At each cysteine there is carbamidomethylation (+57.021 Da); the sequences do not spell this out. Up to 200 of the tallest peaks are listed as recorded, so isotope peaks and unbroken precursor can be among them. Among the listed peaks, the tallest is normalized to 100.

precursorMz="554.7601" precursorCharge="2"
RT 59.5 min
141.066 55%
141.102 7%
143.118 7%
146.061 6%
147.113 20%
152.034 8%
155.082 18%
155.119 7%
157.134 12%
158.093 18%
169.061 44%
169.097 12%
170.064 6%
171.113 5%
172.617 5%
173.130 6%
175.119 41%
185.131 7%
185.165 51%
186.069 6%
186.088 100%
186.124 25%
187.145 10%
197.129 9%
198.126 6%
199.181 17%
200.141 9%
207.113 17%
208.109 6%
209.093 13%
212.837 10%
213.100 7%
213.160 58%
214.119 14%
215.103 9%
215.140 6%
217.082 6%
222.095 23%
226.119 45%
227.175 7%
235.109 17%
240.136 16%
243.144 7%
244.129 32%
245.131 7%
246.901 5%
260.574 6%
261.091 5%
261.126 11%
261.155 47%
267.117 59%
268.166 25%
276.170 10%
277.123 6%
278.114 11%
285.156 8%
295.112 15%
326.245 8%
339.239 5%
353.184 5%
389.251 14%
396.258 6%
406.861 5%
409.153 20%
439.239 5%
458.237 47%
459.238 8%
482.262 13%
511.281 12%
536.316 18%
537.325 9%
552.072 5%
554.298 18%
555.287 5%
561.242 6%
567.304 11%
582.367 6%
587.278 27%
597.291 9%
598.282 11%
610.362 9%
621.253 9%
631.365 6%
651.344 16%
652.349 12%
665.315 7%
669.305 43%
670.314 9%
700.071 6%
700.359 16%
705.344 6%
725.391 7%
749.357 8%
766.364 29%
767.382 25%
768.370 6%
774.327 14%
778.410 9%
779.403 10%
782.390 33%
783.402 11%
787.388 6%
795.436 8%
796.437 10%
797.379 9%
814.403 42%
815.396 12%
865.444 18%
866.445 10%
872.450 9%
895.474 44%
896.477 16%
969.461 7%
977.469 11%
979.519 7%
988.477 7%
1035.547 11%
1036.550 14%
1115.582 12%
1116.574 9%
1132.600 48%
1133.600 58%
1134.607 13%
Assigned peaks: 267.117: a2, 458.237: y4, 814.403: y7, 175.119: y1, 587.278: y5, 409.153: b3, 158.093: y1-NH3, 700.359: y6, 295.112: b2, 977.469: y8, 797.379: y7-NH3, 459.238: y4 isotope
Call: MYNIEPADR
Confidence: 0.99
Elemental formula: C47H73N13O16S; Monoisotopic mass: 1107.5019 Da; Intensity explained: 16%; Protein: Ubiquitin-like modifier activating enzyme 6 (Uba6, A0ABK0LTY5); Precursor neutral mass: 1107.506 Da; Stretches of unproven order: P6-D8
Probably co-isolated: ANVDKPGLVDDFKNK (3+, m/z 553.96): 147.113: y1, 186.088: b2, 261.155: y2, 285.156: b3, 389.251: y3, 536.316: y4, 651.344: y5, 795.436: b8, 865.444: y7, 1035.547: y9, 1132.600: y10

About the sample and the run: The sample is from Rattus norvegicus. Liver homogenized in sodium deoxycholate buffer, reduced/alkylated (TCEP, chloroacetamide), trypsin digested, SDB-RPS StageTip cleanup; nanoLC C18 120 min gradient, Q Exactive HF-X DDA top20 HCD positive mode; MaxQuant LFQ. Experimental condition: strain: Sprague-Dawley; material: liver; treatment: disulfiram; dose: 100 mg/kg body weight; medium: standard diet; time: 12 weeks. Protein digestion was performed with trypsin. Fragmentation was carried out by HCD.